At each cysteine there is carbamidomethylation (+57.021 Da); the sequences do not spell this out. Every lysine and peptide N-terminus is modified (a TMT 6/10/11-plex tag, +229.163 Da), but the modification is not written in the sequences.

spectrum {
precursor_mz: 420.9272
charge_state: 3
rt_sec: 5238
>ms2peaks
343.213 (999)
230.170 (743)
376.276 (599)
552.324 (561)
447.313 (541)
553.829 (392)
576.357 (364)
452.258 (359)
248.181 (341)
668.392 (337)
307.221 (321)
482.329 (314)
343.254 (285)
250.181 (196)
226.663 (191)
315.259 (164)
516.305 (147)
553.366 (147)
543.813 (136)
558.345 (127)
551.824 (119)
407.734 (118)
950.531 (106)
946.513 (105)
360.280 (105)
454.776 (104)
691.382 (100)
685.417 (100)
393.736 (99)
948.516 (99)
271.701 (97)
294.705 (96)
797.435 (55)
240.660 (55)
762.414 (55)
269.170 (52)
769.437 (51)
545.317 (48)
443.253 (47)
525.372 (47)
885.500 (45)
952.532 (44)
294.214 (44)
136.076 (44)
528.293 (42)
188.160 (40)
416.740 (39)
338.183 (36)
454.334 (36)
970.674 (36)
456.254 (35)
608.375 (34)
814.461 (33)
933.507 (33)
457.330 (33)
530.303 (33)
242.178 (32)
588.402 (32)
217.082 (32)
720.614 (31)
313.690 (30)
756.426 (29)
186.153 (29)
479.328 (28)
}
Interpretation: LRADEAK, very strong
Molecular formula: C49[13C]8H99N13[15N]2O16 | Mass error: -0.4 ppm | Backbone bonds with an ion: 6 of 6 | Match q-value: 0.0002 | Protein match: Laminin subunit beta-1 (LAMB1, P07942) | Location: 1470-1476
Assignments: tag ion = 230.170, b(2)²⁺ = 250.181, a(1) = 315.259, b(4)²⁺ = 343.213, b(1) = 343.254, y(1) = 376.276, b(5)²⁺ = 407.734, b(6)²⁺ = 443.253, y(2) = 447.313, b(2)-NH3 = 482.329, b(3)-NH3 = 553.366, y(3)-H2O = 558.345, y(3) = 576.357, b(4)-NH3 = 668.392, b(4) = 685.417, y(4) = 691.382, y(5) = 762.414, b(5)-NH3 = 797.435, b(5) = 814.461, b(6) = 885.500

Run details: Material from Homo sapiens was analysed. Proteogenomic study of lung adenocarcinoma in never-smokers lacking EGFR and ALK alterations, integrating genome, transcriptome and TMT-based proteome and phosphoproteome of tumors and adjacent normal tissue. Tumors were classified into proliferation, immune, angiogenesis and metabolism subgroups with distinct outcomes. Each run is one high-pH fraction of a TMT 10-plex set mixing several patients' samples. The peptides come from proteins digested with trypsin. Mass spectrometer: Q Exactive. Fragmentation method: HCD.